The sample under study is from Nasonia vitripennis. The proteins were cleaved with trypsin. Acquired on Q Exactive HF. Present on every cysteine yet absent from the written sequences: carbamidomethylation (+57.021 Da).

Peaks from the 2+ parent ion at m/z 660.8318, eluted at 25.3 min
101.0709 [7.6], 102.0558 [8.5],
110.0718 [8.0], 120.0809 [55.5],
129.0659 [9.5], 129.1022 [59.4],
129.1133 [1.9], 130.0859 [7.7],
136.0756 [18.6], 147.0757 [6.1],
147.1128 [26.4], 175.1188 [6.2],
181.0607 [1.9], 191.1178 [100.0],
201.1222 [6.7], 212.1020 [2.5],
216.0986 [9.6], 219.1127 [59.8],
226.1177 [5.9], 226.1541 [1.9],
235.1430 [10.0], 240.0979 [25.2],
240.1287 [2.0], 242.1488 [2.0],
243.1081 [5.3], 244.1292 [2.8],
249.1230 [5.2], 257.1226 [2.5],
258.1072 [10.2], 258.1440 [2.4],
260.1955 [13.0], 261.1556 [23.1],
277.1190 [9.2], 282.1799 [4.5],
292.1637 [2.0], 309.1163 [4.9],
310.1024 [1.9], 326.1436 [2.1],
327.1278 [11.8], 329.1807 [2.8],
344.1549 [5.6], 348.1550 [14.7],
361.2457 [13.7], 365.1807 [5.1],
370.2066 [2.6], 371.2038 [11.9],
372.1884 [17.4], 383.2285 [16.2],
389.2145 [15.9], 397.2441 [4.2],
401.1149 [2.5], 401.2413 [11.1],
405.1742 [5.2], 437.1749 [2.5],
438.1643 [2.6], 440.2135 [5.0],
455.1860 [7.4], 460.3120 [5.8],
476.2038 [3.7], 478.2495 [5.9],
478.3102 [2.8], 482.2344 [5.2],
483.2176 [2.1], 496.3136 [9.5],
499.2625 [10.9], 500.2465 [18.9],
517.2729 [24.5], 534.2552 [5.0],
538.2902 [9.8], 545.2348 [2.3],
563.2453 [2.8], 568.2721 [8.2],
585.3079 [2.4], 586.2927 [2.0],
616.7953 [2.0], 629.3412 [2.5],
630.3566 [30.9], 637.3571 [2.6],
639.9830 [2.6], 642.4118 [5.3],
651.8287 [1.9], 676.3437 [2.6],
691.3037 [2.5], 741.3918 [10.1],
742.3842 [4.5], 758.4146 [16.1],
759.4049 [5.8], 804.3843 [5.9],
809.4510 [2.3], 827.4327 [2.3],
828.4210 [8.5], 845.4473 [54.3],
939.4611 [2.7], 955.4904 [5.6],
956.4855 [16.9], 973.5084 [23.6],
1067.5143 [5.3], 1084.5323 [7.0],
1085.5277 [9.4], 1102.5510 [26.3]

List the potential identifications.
{"AFEQSQLQQNK": "confident"}

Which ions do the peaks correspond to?
Imm-Q = 101.07, Imm-E = 102.06, Imm-F = 120.08, y1-H2O = 129.10, y1-NH3 = 130.09, y1 = 147.11, a2 = 191.12, int. QS = 216.10, b2 = 219.11, int. EQ-H2O = 240.10, int. QL = 242.15, int. QN = 243.11, y2-NH3 = 244.13, int. FE-CO = 249.12, int. QQ = 257.12, int. EQ = 258.11, y2 = 261.16, int. FE = 277.12, int. QSQ-H2O = 326.14, int. SQL = 329.18, int. QSQ = 344.15, b3 = 348.16, int. QLQ = 370.21, y3-H2O = 371.20, y3-NH3 = 372.19, y3 = 389.21, int. FEQ = 405.17, y8-H2O^2 = 478.25, y4-H2O = 499.26, y4-NH3 = 500.25, y4 = 517.27, b5-H2O = 545.23, b5 = 563.25, y10-NH3^2 = 616.80, y5 = 630.36, parent-H2O^2 = 651.83, b6 = 691.30, y6-NH3 = 741.39, y6 = 758.41, b7 = 804.38, y7-H2O = 827.43, y7-NH3 = 828.42, y7 = 845.45, y8-H2O = 955.49, y8-NH3 = 956.49, y8 = 973.51, y9-H2O = 1084.53, y9-NH3 = 1085.53, y9 = 1102.55